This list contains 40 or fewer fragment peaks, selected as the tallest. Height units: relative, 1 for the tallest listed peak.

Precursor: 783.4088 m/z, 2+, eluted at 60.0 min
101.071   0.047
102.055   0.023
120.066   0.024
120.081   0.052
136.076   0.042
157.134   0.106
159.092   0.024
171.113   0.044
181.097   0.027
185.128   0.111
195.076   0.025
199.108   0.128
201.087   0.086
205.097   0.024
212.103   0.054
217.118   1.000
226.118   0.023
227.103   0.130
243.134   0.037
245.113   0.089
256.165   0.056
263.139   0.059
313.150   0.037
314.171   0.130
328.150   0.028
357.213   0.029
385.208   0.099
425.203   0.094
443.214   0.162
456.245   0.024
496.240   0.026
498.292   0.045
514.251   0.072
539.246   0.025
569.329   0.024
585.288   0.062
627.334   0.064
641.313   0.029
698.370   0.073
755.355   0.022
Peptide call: AIAELEAINPTPEPT, probability 99%
Molecular formula: C69H112N16O25
Theoretical neutral mass: 1564.7985 Da
Mass error: +2.9 ppm
Intensity explained: 79%
Cleavages seen: 11 of 14
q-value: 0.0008
Observed mass: 1564.803 Da
Residues the ladder does not order: A1-I2, P10-T11, P12-E13
Peak annotations: 217.118 = y2+, 443.214 = y4+, 227.103 = int(PE), 314.171 = int(IAE), 199.108 = y2-H2O+, 185.128 = b2+, 157.134 = a2+, 385.208 = b4+, 425.203 = y4-H2O+, 201.087 = int(AE), 698.370 = b7+, 627.334 = b6+, 256.165 = b3+, 212.103 = int(NP), 498.292 = b5+, 243.134 = int(EL), 313.150 = int(NPT), 641.313 = y6+, 357.213 = a4+, 328.150 = y3-H2O+, 120.066 = y1+, 102.055 = y1-H2O+, 755.355 = y7+

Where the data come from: Organism of origin: Synechococcus elongatus PCC 7942 = FACHB-805. The study examines how thylakoid membranes and photosynthetic complexes are formed in the cyanobacterium Synechococcus elongatus PCC 7942. Thylakoid biogenesis was modulated by light: cultures were grown 14 days under growth light or high light, then the high-light culture was moved to low light for 5 days. Thylakoid membrane proteomes were compared across these stages by label-free quantification. The sample: strain: PCC 7942; material: isolated thylakoid membranes; genotype: wild type; medium: BG11; treatment: growth light (40 µmol photons m-2 s-1); time: 14 days. Digestion of the proteins employed trypsin. For these measurements the instrument was Q Exactive.